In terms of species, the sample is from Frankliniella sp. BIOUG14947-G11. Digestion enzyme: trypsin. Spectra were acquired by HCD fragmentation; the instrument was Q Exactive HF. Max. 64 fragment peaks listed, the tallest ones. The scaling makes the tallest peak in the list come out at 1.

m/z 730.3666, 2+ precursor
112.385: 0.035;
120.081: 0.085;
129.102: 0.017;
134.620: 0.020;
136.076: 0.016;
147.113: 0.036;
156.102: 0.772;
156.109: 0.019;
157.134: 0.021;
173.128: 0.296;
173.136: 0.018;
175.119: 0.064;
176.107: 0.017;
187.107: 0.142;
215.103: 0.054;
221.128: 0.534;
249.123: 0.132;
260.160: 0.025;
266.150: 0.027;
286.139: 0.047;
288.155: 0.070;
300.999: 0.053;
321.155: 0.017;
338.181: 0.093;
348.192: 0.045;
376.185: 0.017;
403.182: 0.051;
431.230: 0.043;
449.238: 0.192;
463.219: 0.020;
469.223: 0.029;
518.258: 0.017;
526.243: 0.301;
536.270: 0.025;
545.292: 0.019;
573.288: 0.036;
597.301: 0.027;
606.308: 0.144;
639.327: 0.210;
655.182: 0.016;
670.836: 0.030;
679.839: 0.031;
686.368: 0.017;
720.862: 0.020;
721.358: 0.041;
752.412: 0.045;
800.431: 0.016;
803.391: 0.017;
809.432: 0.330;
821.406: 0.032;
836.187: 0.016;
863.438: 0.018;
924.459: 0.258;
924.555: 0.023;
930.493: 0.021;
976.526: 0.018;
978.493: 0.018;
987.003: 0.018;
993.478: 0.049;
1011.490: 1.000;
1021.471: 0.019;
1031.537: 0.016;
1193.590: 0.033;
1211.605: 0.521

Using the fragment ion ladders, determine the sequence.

The precursor m/z of 730.3666 at charge 2+ translates to a neutral mass of 1458.719 Da.

y series, C-terminal residue first, counted from water plus a proton (19.018):
y1 175.119: +156.101 = R
y2 338.181: +163.062 = Y
y3 469.223: +131.042 = M
y4 526.243: +57.020 = G
y5 639.327: +113.084 = L/I
y6 752.412: +113.085 = L/I
y7 809.432: +57.020 = G
y8 924.459: +115.027 = D
y9 1011.490: +87.031 = S
y? 1211.605: +200.115 = a gap that may be L/I + S, or T + V (this step gives no order)
Subtracting the last y ion from MH+: 248.12 = a gap that may be F + T (this step gives no order)

In the b series, reading runs from the N-terminus and begins at a proton (1.007):
b2 249.123: +248.116 = a gap that may be F + T (this step gives no order)
b? 449.238: +200.115 = a gap that may be L/I + S, or T + V (this step gives no order)
b? 536.270: +87.032 = S
b? 821.406: +285.136 = a gap that may be E + R, or V + W (this step gives no order)

From these steps alone: [248.116][200.115]SDGLLGMYR. L is written for L/I.

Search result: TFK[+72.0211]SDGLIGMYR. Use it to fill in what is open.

TF weighs 248.116, for the gap of 248.116.
K[+72.0211] weighs 200.116, for the gap of 200.115.
Calculated mass 1458.718 Da; observed 1458.719 Da.

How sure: strong
Explained peaks: 175.119 y1, 338.181 y2, 469.223 y3, 526.243 y4, 639.327 y5, 752.412 y6, 809.432 y7, 924.459 y8, 1011.490 y9, 1211.605 y10, 606.308 y10++, 679.839 y11++, 249.123 b2, 449.238 b3, 536.270 b4, 821.406 b7, 321.155 y2-NH3, 993.478 y9-H2O, 1193.590 y10-H2O, 597.301 y10-H2O++, 670.836 y11-H2O++, 431.230 b3-H2O, 518.258 b4-H2O, 803.391 b7-H2O, 221.128 a2, 721.358 precursor-H2O++, 260.160 K[+72.0211]S-CO internal, 286.139 DGL internal, 288.155 K[+72.0211]S internal, 348.192 FK[+72.0211] internal, 403.182 K[+72.0211]SD internal, 120.081 imm. F, 136.076 imm. Y